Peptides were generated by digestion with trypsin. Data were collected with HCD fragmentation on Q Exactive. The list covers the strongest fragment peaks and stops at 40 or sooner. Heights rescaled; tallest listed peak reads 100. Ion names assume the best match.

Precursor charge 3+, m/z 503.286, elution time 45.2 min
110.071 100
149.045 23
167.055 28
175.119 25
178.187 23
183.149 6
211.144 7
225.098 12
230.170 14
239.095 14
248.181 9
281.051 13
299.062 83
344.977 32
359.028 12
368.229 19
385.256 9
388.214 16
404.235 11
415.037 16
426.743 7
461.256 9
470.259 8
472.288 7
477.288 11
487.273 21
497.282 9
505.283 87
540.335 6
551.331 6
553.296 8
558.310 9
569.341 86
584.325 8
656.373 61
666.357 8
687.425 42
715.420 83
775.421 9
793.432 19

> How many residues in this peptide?
12 residues in total.

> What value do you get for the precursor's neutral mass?
The expression (m/z − 1.00728) × 3 evaluates to 1506.836 Da.

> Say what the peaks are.
- 110.071: Imm-H
- 175.119: y1
- 183.149: int(PL-CO)
- 211.144: int(PL)
- 225.098: int(HS)
- 230.170: cleaved tag
- 368.229: y3-NH3
- 385.256: y3
- 388.214: y7-H2O 2+
- 404.235: b2
- 426.743: b6 2+
- 461.256: b7-H2O 2+
- 470.259: b7 2+
- 472.288: y4
- 477.288: a3
- 487.273: b3-H2O
- 497.282: precursor-H2O 3+
- 505.283: b3
- 551.331: y5-H2O
- 553.296: b9-H2O 2+
- 569.341: y5
- 584.325: b4-H2O
- 656.373: y6
- 687.425: a5
- 715.420: b5
- 775.421: y7-H2O
- 793.432: y7

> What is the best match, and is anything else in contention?
[TMT6plex]-SSTPLHSPSPIR (firm)

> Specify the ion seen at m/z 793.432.
At m/z 793.432: y7, corresponding to the last 7 residues (HSPSPIR), charge 1+.

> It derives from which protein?
BAG family molecular chaperone regulator 3 (BAG3, O95817), residues 283 to 294.

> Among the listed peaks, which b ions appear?
b2, b3, b5, b6 and b7.

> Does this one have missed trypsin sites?
Count: 0.